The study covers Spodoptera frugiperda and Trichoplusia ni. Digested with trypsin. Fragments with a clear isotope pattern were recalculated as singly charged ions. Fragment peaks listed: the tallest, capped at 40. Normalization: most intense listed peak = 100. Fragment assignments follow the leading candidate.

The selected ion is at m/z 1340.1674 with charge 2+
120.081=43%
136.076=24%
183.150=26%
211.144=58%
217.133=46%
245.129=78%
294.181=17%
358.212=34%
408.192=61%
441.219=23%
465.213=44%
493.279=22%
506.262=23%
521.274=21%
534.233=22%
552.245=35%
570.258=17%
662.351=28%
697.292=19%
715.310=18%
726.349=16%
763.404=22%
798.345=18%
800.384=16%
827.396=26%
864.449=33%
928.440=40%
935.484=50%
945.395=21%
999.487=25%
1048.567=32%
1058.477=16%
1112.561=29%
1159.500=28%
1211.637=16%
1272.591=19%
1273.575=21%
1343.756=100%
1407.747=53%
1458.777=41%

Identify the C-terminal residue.
Lysine, written K.

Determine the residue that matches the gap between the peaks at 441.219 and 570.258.
Gap of 129.039 observed, consistent with residue mass 129.043 for glutamate (E).

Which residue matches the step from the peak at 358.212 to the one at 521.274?
The residue mass of tyrosine (Y) is 163.063, which matches the gap of 163.062.

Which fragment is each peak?
y2 +FK 294.181, y3 +M(+15.99) 441.219, y4 +E 570.258, y6 +GV 726.349, y7 +T 827.396, y8 +T 928.440, y9 +A 999.487, y10 +I 1112.561, y11 +V 1211.637, y13 +PV 1407.747, b2 +IP 211.144, b3 +F 358.212, b4 +Y 521.274, b9 1058.477, b11 +VD 1272.591, y4-CH4SO 506.262, y4-H2O 552.245, y6-CH4SO 662.351, y8-CH4SO 864.449, y9-CH4SO 935.484, y10-CH4SO 1048.567, y13-CH4SO 1343.756, y14-CH4SO 1458.777, a2 183.150, a4 493.279, int PF-CO 217.133, int PF 245.129, int PFY 408.192, int PFYG 465.213, int PFYGSY 715.310, imm. F 120.081, imm. Y 136.076

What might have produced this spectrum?
  IPFYGSYTEVDPVVIATTGVEM(+15.99)FK	0.99